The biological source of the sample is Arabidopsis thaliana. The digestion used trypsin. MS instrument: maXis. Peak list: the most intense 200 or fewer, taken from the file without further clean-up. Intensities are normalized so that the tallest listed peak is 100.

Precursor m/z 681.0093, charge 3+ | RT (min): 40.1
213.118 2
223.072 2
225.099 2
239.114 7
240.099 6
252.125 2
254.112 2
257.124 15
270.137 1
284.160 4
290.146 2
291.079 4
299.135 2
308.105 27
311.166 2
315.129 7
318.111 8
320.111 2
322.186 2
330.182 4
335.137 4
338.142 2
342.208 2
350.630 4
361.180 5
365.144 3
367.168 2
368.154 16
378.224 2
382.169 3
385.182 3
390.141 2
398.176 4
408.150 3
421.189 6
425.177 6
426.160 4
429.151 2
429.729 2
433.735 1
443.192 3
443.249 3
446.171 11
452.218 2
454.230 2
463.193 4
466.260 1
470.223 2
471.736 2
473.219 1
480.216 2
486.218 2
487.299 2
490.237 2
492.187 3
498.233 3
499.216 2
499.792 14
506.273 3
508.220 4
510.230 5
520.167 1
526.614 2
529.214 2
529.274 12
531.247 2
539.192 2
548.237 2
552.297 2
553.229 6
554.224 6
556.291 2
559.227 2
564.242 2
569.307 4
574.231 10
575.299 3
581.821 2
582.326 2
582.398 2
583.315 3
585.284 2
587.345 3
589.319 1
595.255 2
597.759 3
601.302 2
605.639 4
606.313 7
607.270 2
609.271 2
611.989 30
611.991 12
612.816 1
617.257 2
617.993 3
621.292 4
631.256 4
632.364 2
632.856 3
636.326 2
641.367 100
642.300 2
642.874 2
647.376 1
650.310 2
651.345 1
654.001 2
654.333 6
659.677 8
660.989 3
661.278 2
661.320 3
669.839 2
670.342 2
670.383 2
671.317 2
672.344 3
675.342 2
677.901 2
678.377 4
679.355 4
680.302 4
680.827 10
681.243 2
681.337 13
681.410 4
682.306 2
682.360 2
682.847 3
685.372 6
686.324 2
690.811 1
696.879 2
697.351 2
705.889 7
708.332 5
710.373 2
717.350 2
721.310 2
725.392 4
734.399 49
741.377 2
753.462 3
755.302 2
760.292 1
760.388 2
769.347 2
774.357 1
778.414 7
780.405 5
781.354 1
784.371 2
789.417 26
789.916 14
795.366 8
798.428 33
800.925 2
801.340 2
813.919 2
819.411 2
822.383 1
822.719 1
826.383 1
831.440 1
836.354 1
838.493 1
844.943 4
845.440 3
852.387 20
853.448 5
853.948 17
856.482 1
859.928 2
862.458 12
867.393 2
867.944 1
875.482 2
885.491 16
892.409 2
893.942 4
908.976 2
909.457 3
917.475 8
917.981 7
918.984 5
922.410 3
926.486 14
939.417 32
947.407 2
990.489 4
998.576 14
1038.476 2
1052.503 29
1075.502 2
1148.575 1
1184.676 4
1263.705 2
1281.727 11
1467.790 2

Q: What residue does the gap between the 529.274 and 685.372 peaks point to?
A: The separation is 156.098, consistent with arginine (R) at residue mass 156.101.

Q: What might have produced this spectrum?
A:
  [+42.0106]-M[+15.9949]QQQGEPSVLSLRPGGGGGK (high, 99%)

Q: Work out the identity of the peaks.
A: 641.367 = y14^2, 734.399 = y16^2, 798.428 = y17^2, 789.417 = y17-18^2, 853.948 = y18-17^2, 885.491 = y10, 257.124 = QQ internal, 499.792 = y11^2, 789.916 = y17-18^2 isotope, 998.576 = y11, 926.486 = y19^2, 529.274 = y7, 862.458 = y18^2, 1281.727 = y14, 446.171 = b3, 574.231 = b4, 659.677 = precursor-64^3, 917.475 = y19-18^2, 318.111 = b2, 917.981 = y19-18^2 isotope, 705.889 = y15^2, 315.129 = QGE internal, 685.372 = y8, 510.230 = b4-64, 853.448 = y18-18^2, 284.160 = PSV internal, 631.256 = b5, 725.392 = y16-18^2, 1184.676 = y13, 382.169 = b3-64, 617.993 = y19^3, 443.192 = QQGE internal, 385.182 = QQQ internal, 443.249 = y10^2, 632.856 = y14-17^2, 254.112 = b2-64, 696.879 = y15-18^2, 632.364 = y14-18^2, 1467.790 = y16, 760.292 = b6